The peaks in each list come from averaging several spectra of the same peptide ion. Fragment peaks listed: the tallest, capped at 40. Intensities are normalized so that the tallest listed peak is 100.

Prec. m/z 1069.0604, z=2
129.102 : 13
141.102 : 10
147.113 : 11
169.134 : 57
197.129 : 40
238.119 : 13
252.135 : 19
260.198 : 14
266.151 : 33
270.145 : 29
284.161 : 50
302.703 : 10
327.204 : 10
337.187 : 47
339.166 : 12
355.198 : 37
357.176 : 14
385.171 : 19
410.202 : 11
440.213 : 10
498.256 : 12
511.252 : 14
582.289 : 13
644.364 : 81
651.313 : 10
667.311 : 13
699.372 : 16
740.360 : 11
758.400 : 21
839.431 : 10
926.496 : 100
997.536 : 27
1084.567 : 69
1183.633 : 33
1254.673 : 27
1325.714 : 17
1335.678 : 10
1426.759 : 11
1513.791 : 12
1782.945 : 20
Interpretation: PVSAPATSTAAVSAPANPSAELK (0.99)
Modifications: none | Elemental formula: C92H153N25O33 | Explained intensity: 82% | Cleavages seen: 15 of 22 | From protein: Penicillin-binding protein activator LpoA (lpoA, P45464) | Residues the ladder does not order: P1-V2, P5-T7, P15-A16, P18-E21
Ion assignments: y1-H2O at 129.102, y1 at 147.113, a2 at 169.134, b2 at 197.129, internal PAT-H2O at 252.135, y2 at 260.198, b3-H2O at 266.151, internal PAT at 270.145, b3 at 284.161, a4 at 327.204, b4-H2O at 337.187, b4 at 355.198, internal PATS at 357.176, internal PSAE at 385.171, internal PSAEL at 498.256, y6 at 644.364, y7 at 758.400, y9 at 926.496, y10 at 997.536, y11 at 1084.567, y12 at 1183.633, y13 at 1254.673, y14 at 1325.714, y15 at 1426.759, y16 at 1513.791

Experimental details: Species: Escherichia coli. Fragmented using HCD.